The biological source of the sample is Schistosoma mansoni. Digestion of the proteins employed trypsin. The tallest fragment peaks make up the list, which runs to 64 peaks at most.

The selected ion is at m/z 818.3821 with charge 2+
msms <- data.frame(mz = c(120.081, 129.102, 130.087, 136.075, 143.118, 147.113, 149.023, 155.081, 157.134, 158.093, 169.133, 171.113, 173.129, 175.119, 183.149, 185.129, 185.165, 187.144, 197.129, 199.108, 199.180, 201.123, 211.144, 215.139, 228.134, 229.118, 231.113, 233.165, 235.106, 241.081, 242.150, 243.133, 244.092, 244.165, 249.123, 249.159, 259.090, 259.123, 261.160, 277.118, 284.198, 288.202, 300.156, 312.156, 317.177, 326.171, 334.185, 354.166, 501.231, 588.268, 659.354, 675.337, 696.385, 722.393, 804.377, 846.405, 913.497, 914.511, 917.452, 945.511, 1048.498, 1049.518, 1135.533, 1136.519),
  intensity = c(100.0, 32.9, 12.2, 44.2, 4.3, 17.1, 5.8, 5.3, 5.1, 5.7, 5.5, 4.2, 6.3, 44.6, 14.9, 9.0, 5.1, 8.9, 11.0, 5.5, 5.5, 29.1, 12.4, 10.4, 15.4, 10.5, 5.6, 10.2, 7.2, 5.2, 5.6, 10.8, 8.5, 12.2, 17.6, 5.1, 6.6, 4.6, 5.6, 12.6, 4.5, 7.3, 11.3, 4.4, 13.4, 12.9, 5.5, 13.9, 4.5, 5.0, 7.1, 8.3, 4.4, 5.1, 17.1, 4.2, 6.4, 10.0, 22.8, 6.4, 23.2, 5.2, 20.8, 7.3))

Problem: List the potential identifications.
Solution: (pyro)-QELFSMLEEEELR
Confidence in the match: 99%
Competing matches: none

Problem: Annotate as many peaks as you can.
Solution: 175.119 y1+ +R; 288.202 y2+ +L; 675.337 y5+ +EEE; 804.377 y6+ +E; 917.452 y7+ +L; 1048.498 y8+ +M; 1135.533 y9+ +S; 241.081 b2+ +(pyro)-QE; 354.166 b3+ +L; 501.231 b4+ +F; 588.268 b5+ +S; 158.093 y1-NH3+; 326.171 a3+; 120.081 imm F